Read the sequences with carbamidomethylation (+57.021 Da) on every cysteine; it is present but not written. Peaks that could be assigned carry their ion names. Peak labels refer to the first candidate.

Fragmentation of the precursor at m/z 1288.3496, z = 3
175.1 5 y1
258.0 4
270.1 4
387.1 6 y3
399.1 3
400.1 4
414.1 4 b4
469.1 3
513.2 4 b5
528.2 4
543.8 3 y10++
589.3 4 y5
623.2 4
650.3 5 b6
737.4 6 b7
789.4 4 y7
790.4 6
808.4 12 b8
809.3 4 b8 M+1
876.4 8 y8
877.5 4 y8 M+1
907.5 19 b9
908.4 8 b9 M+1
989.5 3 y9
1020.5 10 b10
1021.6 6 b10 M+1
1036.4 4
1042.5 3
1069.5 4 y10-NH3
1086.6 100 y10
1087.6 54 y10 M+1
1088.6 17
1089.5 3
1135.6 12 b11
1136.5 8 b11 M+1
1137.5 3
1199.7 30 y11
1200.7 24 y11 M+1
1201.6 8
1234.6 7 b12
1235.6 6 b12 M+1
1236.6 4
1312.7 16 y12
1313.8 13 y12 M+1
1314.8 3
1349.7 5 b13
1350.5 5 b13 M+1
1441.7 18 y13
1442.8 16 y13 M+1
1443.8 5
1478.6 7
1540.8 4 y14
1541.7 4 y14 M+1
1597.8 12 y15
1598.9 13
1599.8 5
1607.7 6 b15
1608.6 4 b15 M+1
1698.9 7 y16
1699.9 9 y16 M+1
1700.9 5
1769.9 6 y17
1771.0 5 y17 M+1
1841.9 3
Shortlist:
1. VSQVVHSAVLDVDEEGTEGAAATGVEIIPLSSLTTIVR | 0.99
Mods: none | Chemical formula: C167H280N44O60 | Mass error: +1.5 ppm | Intensity explained: 81% | Bonds covered: 25 of 37 | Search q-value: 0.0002

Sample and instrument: Proteolysis was carried out with trypsin. Fragmentation by HCD. Fragments were measured at unit resolution, so match them within 0.5 m/z.